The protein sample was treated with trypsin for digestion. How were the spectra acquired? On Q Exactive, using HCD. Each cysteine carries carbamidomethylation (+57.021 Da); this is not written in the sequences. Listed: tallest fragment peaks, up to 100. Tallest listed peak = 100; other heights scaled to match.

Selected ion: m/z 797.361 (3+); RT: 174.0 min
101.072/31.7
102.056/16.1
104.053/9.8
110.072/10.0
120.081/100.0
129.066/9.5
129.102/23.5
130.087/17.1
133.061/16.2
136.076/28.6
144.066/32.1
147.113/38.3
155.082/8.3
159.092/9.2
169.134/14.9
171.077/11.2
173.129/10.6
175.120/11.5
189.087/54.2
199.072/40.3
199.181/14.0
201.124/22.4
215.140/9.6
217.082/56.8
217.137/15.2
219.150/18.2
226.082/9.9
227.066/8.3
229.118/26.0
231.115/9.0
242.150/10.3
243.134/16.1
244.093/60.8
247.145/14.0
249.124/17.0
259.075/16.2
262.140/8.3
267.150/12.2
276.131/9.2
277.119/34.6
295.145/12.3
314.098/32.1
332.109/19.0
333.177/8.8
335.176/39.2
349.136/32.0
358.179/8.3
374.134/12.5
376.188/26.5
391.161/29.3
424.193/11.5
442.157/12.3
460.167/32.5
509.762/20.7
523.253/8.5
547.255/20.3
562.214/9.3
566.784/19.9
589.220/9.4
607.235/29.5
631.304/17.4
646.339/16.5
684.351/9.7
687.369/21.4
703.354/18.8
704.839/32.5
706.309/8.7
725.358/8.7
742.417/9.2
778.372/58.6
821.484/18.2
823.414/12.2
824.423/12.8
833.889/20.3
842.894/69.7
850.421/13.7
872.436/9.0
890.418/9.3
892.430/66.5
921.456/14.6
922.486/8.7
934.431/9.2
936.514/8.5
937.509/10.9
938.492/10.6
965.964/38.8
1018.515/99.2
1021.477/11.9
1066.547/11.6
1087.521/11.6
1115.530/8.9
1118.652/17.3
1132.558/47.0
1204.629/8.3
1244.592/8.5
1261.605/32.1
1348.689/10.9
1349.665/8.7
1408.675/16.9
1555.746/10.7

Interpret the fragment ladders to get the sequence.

Given a precursor m/z of 797.361 and a charge of 3+, the neutral mass equals 2389.061 Da.

The y series is read from the C-terminus and starts from water plus a proton (19.018):
y1 147.113: +128.095 = K
y3 335.176: +188.063 = a gap that fits G + M, or S + T (order open)
y5 547.255: +212.079 = a gap that fits D + P (order open)
y6 703.354: +156.099 = R
y7 850.421: +147.067 = F
y8 921.456: +71.035 = A
y9 1018.515: +97.059 = P
y10 1132.558: +114.043 = N
y11 1261.605: +129.047 = E
y12 1408.675: +147.070 = F
y13 1555.746: +147.071 = F
The whole peptide (MH+) lies 834.32 above the last y ion, matching an unassigned stretch

We read the b series from the N-terminus, starting from a proton (1.007):
b2 217.082: +216.075 = a gap that fits D + T, or E + S (order open)
b3 332.109: +115.027 = D
b4 460.167: +128.058 = Q
b5 607.235: +147.068 = F
b6 706.309: +99.074 = V

b 706.309 plus y 1555.746 differs from the neutral mass plus two protons by 129.02 = E

The steps fix <216.075>DQFVEFFENPAFR<212.079><188.063>K, where a mass stands for residues that they leave open.

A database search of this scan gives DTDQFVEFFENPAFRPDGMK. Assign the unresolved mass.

DT weighs 216.075, for the gap of 216.075.
PD weighs 212.080, for the gap of 212.079.
GM weighs 188.062, for the gap of 188.063.
Total: 2389.068 Da calculated, 2389.061 Da from the precursor.

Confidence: very strong, 99%
Explained peaks: [(101.072, "Q immonium"), (102.056, "E immonium"), (104.053, "M immonium"), (120.081, "F immonium"), (129.102, "y1-H2O+"), (130.087, "y1-NH3+"), (147.113, "y1+"), (189.087, "a2+"), (199.072, "b2-H2O+"), (201.124, "int VE-CO"), (217.082, "b2+"), (219.150, "int FV-CO"), (229.118, "int VE"), (244.093, "int DQ"), (247.145, "int FV"), (249.124, "int EF-CO"), (267.150, "int FF-CO"), (277.119, "int EF"), (295.145, "int FF"), (314.098, "b3-H2O+"), (332.109, "b3+"), (335.176, "y3+"), (358.179, "int FVE-H2O"), (376.188, "int FVE"), (391.161, "int DQF"), (442.157, "b4-H2O+"), (460.167, "b4+"), (509.762, "y9++"), (523.253, "int FVEF"), (547.255, "y5+"), (566.784, "y10++"), (607.235, "b5+"), (631.304, "y11++"), (684.351, "int PAFRPD"), (703.354, "y6+"), (704.839, "y12++"), (706.309, "b6+"), (778.372, "y13++"), (833.889, "y14-H2O++"), (842.894, "y14++"), (850.421, "y7+"), (892.430, "y15++"), (921.456, "y8+"), (965.964, "y16++"), (1018.515, "y9+"), (1021.477, "y17-NH3++"), (1115.530, "y10-NH3+"), (1132.558, "y10+"), (1261.605, "y11+"), (1408.675, "y12+"), (1555.746, "y13+")]